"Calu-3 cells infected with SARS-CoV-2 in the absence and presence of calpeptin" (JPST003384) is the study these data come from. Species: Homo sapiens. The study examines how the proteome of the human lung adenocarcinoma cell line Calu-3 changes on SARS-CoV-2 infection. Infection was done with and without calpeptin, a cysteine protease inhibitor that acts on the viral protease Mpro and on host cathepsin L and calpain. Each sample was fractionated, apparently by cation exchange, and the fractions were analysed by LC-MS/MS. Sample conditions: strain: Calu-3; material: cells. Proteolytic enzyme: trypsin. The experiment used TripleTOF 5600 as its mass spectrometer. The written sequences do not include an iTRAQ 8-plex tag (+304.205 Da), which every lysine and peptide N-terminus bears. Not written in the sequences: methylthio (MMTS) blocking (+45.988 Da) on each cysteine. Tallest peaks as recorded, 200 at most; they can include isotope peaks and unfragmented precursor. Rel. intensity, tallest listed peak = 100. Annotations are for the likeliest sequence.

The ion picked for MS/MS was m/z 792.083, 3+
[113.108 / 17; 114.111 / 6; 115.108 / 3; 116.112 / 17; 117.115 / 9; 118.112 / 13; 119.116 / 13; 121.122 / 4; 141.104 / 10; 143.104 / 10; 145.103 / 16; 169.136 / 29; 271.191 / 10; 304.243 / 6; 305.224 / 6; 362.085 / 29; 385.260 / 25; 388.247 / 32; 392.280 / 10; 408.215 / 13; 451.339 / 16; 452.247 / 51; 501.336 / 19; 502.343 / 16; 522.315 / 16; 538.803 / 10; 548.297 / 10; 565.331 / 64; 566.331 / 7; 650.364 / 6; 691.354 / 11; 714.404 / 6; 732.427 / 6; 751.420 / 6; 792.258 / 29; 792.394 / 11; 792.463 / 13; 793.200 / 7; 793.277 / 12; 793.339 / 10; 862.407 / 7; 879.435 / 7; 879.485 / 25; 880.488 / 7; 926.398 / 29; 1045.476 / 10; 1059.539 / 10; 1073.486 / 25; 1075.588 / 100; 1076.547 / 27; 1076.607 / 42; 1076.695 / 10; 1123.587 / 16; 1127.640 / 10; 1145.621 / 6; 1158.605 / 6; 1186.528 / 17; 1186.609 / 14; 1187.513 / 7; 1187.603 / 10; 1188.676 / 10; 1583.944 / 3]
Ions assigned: 385.260 is y_3+ +PIR, 522.315 is y_4+ +H, 650.364 is y_5+ +Q, 751.420 is y_6+ +T, 879.485 is y_7+ +Q, 1075.588 is y_9+ +PV, 1188.676 is y_10+ +I, 452.247 is b_1+ +M[Oxidation], 565.331 is b_2+ +I, 926.398 is b_5+ +PCD, 1073.486 is b_6+ +F, 501.336 is b_2-CH4SO+, 862.407 is b_5-CH4SO+, 1045.476 is a_6+, 362.085 is internal PCD, 691.354 is internal PVQTQH, 113.108 is reporter, 114.111 is reporter, 115.108 is reporter, 116.112 is reporter, 117.115 is reporter, 118.112 is reporter, 119.116 is reporter, 121.122 is reporter, 566.331 is b_2+ isotope, 880.488 is y_7+ isotope
Sequences that fit:
* M[Oxidation]IPCDFLIPVQTQHPIR (0.99)
Modified residues: oxidation on M1
Matched intensity: 53%
Backbone bonds with an ion: 11 of 16
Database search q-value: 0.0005
Protein match: Glucose-6-phosphate isomerase (GPI, P06744)
Location: 401-417
Protein's organism: Homo sapiens
Measured neutral mass: 2373.227 Da
Order not fixed by the main ion series: P3-D5, P9-V10, P15-R17